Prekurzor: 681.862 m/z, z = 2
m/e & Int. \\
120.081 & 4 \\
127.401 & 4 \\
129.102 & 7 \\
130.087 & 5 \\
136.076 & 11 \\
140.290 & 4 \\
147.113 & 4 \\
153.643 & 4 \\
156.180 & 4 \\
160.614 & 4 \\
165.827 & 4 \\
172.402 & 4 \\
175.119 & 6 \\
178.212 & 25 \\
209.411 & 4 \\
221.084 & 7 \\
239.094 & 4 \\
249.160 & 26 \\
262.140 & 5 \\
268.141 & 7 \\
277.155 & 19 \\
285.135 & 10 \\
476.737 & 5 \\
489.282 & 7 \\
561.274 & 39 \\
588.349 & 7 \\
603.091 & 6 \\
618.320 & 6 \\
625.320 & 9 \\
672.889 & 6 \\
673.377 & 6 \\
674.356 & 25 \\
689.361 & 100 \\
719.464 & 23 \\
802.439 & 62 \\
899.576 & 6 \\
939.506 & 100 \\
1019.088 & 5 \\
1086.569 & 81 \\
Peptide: LYFHIAEGERK - confident
Modified residues: none; Calculated mass: 1361.7092 Da; Bond coverage: 8 of 10; Cleavage: one end was not made by the enzyme; Order taken from the database: G8-R10
Peak labels: 147.113: y1 +K; 489.282: y4 +GER; 618.320: y5 +E; 689.361: y6 +A; 802.439: y7 +I; 939.506: y8 +H; 1086.569: y9 +F; 625.320: y10(2+) +Y; 277.155: b2 +LY; 561.274: b4 +FH; 674.356: b5 +I; 129.102: y1-H2O; 130.087: y1-NH3; 249.160: a2; 285.135: FH internal; 120.081: immonium F; 136.076: immonium Y

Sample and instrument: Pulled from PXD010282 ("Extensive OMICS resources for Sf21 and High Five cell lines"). The study's record names Spodoptera frugiperda and Trichoplusia ni. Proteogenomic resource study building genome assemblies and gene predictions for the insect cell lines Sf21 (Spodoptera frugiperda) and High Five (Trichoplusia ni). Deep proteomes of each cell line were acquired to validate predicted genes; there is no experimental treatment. Sample details: strain: High Five; material: cells; extract: tryptic peptides, high pH reversed-phase prefractionated; method: MaxQuant Andromeda peak list, HCD FTMS. Digestion was done with trypsin. Multiply charged fragments may be listed at their singly charged m/z, since the data were charge-deconvoluted.